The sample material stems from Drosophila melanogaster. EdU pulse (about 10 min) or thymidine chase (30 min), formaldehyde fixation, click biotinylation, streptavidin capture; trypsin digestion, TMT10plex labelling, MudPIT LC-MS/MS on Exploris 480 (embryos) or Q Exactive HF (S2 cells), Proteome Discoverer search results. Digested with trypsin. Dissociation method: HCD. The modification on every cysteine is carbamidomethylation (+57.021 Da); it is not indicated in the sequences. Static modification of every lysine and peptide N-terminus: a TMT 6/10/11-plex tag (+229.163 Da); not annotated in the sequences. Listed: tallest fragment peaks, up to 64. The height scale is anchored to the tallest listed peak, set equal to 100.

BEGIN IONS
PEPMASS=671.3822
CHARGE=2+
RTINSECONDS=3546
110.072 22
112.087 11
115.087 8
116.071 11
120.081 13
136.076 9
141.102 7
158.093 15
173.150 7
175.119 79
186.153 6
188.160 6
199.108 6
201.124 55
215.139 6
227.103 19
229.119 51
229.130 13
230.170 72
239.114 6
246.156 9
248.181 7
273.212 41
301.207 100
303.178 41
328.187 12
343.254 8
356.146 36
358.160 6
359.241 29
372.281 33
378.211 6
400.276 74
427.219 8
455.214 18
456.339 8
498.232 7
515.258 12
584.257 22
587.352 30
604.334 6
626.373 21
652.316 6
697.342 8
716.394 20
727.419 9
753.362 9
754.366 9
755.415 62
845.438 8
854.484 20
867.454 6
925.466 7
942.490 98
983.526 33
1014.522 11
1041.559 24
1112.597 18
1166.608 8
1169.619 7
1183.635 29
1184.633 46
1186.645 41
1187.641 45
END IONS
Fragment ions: 175.119 y(1), 246.156 y(2), 359.241 y(3), 587.352 y(5), 716.394 y(6), 845.438 y(7), 942.490 y(8), 1041.559 y(9), 301.207 b(1), 400.276 b(2), 626.373 b(4), 755.415 b(5), 854.484 b(6), 983.526 b(7), 158.093 y(1)-NH3, 229.130 y(2)-NH3, 925.466 y(8)-NH3, 273.212 a(1), 372.281 a(2), 727.419 a(5), 199.108 int PE-CO, 201.124 int EV-CO, 227.103 int PE, 229.119 int EV, 356.146 int PEE, 358.160 int EEV, 455.214 int VPEE, 584.257 int PEEVE, 697.342 int PEEVEL, 112.087 immonium R-NH3, 230.170 intact tag
Call: AVPEEVELAR
Estimated confidence: 99%
Runners-up: n/a
Modifications: only the fixed ones
Elemental formula: C56[13C]4H101N14[15N]O19
Calculated mass: 1340.7503 Da
Share of listed intensity explained: 70%
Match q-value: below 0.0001
From protein: Dihydropyrimidine dehydrogenase [NADP(+)] (su(r), Q4TWT4)
Position in protein: 371-380
Protein's organism: Drosophila melanogaster
Residues whose order the peaks leave open: none